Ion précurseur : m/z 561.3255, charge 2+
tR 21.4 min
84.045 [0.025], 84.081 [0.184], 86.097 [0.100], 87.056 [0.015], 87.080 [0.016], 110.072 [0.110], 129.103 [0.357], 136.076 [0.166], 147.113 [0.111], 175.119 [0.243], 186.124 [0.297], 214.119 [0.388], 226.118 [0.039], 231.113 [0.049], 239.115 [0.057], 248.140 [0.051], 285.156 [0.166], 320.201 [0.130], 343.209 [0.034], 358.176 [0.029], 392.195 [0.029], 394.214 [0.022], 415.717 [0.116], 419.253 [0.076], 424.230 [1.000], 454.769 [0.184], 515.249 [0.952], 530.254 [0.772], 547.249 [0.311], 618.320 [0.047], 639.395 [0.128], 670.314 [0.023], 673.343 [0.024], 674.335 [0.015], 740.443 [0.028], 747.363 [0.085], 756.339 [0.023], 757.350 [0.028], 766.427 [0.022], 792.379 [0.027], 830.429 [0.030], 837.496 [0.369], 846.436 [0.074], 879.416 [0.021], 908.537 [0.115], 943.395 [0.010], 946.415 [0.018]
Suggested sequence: NVAPTPAKPAR (confidence 0.99)
PTMs: none
Theoretical neutral mass: 1120.6353 Da
Mass error: +1.0 ppm
Explained intensity: 33%
Bond coverage: 6 of 10
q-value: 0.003
Organism: Mus musculus
Measured neutral mass: 1120.636 Da
Termini: one end was not made by the enzyme
Order not shown by the fragments: N1-V2, P6-K8, P9-A10
Ion assignments:
| m/z | ion |
|---|---|
| 214.119 | b2 |
| 837.496 | y8 |
| 186.124 | a2 |
| 175.119 | y1 |
| 454.769 | y9(2+) |
| 84.081 | immonium K-17 |
| 285.156 | b3 |
| 320.201 | y6(2+) |
| 639.395 | y6 |
| 908.537 | y9 |
| 419.253 | y8(2+) |
| 343.209 | y3 |
| 740.443 | y7 |
| 87.056 | a1 |

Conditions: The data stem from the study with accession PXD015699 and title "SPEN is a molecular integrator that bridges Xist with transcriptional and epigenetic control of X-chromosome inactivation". The sample comes from Mus musculus. Experimental condition: material: nuclear extract; extract: GFP-trap immunoprecipitate. The peptides come from proteins digested with trypsin. Precursors were fragmented using HCD; instrument: Q Exactive HF-X.